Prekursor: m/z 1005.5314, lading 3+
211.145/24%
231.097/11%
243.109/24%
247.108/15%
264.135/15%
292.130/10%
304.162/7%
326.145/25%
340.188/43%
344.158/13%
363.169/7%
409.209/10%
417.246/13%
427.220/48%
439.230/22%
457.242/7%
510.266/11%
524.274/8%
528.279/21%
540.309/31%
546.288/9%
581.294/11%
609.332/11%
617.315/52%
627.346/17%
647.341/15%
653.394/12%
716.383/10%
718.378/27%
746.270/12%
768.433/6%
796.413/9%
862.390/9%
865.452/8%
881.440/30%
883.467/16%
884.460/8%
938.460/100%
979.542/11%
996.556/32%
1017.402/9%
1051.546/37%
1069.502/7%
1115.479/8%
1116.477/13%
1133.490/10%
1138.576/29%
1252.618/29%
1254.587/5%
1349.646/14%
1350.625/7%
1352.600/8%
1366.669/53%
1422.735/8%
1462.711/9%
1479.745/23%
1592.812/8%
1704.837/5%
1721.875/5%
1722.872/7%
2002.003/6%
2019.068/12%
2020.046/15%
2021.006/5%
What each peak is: {"304.16": "y2", "417.25": "y3", "546.29": "y4", "647.34": "y5", "718.38": "y6", "881.44": "y7", "938.46": "y8", "1051.55": "y9", "1138.58": "y10", "1252.62": "y11", "1366.67": "y12", "1479.75": "y13", "1592.81": "y14", "1721.88": "y15", "2019.07": "y18", "243.11": "b2", "344.16": "b3", "457.24": "b4", "528.28": "b5", "627.35": "b6", "883.47": "b8", "996.56": "b9", "1349.65": "y12-NH3", "1462.71": "y13-NH3", "1704.84": "y15-NH3", "2002.00": "y18-NH3", "326.15": "b3-H2O", "439.23": "b4-H2O", "510.27": "b5-H2O", "609.33": "b6-H2O", "865.45": "b8-H2O", "211.15": "LP internal", "231.10": "TE internal", "292.13": "GYA internal", "427.22": "PSLE internal", "1722.87": "y15 M+1"}
Putative IDs:
- NQTIAVQQLPSLEIINNSIGYATELER, very strong
Modifications: none | Molecular formula: C131H216N36O45 | Calculated monoisotopic mass: 3013.5720 Da | Error: +0.1 ppm | Backbone bonds with an ion: 21 of 26 | Source protein: 26S proteasome regulatory subunit RPN12, putative (PF3D7_0312300, O77345) | Residues: 276-302 | Order taken from the database: N1-Q2, P10-L12, E26-R27

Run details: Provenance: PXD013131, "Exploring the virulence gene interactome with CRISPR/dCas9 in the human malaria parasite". organism=Plasmodium falciparum 3D7. Sample details: strain: 3D7. Protease used: trypsin. Note that the data were acquired on Q Exactive HF-X with HCD fragmentation.